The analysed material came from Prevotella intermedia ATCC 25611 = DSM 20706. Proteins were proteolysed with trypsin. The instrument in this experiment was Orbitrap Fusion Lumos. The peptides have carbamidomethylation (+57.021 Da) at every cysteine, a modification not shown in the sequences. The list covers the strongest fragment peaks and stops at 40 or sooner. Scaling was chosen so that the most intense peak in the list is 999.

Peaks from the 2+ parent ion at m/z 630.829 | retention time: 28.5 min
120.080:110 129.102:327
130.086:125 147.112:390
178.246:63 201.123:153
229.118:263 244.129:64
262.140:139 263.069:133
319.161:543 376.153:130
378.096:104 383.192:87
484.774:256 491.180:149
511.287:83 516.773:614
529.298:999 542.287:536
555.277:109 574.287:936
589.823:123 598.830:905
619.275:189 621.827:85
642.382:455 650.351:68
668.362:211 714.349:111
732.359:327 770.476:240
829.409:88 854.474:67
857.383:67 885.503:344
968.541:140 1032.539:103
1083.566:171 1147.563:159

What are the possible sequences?
IDM(ox)DKLPIGDK
Confidence in the match: 0.99
Next best: n/a

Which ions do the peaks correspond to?
129.102 y1-H2O+
130.086 y1-NH3+
147.112 y1+
201.123 a2+
229.118 b2+
244.129 y2-H2O+
262.140 y2+
263.069 int DM(ox)
319.161 y3+
376.153 b3+
378.096 int DM(ox)D
383.192 int PIGD
484.774 y9-CH4SO++
491.180 b4+
511.287 y5-H2O+
516.773 y9++
529.298 y5+
542.287 y10-CH4SO++
555.277 b5-CH4SO+
574.287 y10++
598.830 precursor-CH4SO++
619.275 b5+
621.827 precursor-H2O++
642.382 y6+
668.362 b6-CH4SO+
714.349 b6-H2O+
732.359 b6+
770.476 y7+
829.409 b7+
885.503 y8+
968.541 y9-CH4SO+
1032.539 y9+
1083.566 y10-CH4SO+
1147.563 y10+

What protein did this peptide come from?
Phosphoribosylformylglycinamidine synthase (purL, A0A2G8IAN7), residues 478 to 488.

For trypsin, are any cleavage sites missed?
Number missed: 1, directly after K5.